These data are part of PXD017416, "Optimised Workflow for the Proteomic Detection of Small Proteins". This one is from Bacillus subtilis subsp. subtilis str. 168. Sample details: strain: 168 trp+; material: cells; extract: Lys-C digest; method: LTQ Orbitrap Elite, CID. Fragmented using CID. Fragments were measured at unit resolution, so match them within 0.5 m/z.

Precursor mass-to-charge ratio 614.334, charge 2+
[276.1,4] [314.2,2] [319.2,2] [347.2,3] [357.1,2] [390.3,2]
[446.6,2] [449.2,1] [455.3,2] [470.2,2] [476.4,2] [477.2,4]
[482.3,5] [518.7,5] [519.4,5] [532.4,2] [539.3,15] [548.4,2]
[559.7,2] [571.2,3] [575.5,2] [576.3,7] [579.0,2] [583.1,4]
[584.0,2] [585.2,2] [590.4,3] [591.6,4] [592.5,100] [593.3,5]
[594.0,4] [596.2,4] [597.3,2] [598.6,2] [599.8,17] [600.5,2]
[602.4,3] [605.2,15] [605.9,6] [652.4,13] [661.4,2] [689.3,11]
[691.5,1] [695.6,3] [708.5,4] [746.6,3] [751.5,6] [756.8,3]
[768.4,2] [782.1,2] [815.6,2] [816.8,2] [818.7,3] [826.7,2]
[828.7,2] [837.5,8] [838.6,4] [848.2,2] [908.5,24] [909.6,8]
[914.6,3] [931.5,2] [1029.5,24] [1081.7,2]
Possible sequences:
1. VVDYVLGSFTK - 0.99
Formula: C58H90N12O17
Calculated mass: 1226.6547 Da
Matched intensity: 27%
Organism: Bacillus subtilis
Explained peaks: 477.2 b4, 482.3 y4, 539.3 y5, 576.3 b5, 605.2 parent-H2O 2+, 652.4 y6, 689.3 b6, 751.5 y7, 914.6 y8, 1029.5 y9, 1081.7 b10